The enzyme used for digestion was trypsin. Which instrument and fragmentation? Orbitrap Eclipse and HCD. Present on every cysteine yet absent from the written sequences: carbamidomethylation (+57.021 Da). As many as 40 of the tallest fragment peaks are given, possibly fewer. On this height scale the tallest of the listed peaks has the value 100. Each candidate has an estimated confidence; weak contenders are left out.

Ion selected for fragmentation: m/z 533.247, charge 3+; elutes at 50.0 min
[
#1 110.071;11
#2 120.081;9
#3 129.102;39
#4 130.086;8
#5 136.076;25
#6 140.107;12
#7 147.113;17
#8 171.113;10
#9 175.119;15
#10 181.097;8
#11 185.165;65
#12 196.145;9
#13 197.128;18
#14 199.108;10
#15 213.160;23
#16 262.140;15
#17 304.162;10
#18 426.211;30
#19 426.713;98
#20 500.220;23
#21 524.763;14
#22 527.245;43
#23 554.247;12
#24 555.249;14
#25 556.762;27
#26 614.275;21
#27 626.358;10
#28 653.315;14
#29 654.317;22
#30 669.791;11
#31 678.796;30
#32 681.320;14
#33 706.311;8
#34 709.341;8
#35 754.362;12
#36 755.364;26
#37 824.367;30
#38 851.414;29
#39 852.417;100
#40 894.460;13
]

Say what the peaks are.
- 175.119: y1 +R
- 304.162: y2 +E
- 500.220: y7++
- 556.762: y8++ +L
- 614.275: y9++ +D
- 678.796: y10++ +E
- 669.791: y10-H2O++
- 527.245: precursor-H2O+++
- 136.076: imm Y

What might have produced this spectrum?
QLEDLSYCREER
Confidence: 99%
Lower-ranked matches: none in contention
Looks chimeric with: IVPTVYEDK/2 at m/z 532.29, with y1 147.113, b2 213.160, y2 262.140, y4 554.247, y5 653.315, y6 754.362, y7 851.414